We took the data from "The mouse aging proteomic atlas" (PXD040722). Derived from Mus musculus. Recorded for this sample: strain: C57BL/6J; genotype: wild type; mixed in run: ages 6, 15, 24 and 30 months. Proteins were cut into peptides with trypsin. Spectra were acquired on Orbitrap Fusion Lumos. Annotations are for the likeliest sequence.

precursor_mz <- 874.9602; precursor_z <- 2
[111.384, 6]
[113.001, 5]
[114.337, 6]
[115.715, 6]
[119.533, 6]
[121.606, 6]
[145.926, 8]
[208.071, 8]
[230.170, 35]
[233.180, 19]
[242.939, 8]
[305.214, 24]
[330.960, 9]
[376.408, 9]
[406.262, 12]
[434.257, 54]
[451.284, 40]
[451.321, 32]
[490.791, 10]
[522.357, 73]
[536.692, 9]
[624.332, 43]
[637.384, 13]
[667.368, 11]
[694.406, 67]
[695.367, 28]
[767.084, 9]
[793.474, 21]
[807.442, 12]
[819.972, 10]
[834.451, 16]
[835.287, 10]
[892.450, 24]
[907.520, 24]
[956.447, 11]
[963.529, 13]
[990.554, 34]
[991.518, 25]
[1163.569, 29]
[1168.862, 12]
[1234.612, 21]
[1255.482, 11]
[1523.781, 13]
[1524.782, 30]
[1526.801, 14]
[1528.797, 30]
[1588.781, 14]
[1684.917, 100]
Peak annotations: 522.36 y2; 694.41 y4; 434.26 b1; 624.33 b2; 990.55 y7-CH4SO; 451.32 y1; 1163.57 b8-CH4SO; 695.37 b3; 991.52 b6-CH4SO; 907.52 y6; 305.21 whole tag; 892.45 b5-CH4SO; 793.47 y5; 637.38 y3; 406.26 a1; 956.45 b5; 667.37 a3
Ranking:
1. [TMTpro]-EW[Trp->Kynurenin]AM[Oxidation]NVGDAK[TMTpro] (confidence 90%)
Mods: a TMTpro tag on the N-terminus, oxidation to kynurenine on W2, oxidation on M4 and a TMTpro tag on K10
Monoisotopic mass: 1747.9060 Da
Matched intensity: 51%
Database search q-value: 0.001
Taxon: Mus musculus
Neutral mass: 1747.906 Da
Residues the ladder does not order: none